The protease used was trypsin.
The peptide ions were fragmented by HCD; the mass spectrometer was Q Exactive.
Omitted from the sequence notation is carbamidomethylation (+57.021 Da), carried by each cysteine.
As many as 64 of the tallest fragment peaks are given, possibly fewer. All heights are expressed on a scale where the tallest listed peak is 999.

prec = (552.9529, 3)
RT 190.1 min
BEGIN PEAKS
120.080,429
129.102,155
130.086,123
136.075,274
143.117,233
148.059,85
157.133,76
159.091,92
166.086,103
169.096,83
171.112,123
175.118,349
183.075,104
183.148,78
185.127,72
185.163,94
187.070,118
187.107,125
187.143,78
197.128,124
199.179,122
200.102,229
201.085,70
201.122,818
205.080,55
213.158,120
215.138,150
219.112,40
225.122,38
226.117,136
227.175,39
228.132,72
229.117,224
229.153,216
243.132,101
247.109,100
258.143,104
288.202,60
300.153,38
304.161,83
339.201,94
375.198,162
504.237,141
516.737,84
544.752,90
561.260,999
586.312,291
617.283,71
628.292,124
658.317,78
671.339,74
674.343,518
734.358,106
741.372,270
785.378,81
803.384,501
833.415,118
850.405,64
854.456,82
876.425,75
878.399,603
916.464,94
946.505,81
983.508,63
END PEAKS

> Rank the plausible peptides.
* AQVEAELIELGEAER | 99%

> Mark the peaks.
y5 561.260 | y6 674.343 | y7 803.384 | y1 175.118 | b7 741.372 | b2 200.102 | y3 375.198 | y4 504.237 | b6 628.292 | b2-NH3 183.075 | y8 916.464 | y2 304.161 | b8 854.456 | y7-H2O 785.378 | b9 983.508 | VEA internal 300.153

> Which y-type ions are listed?
y1, y2, y3, y4, y5, y6, y7 and y8.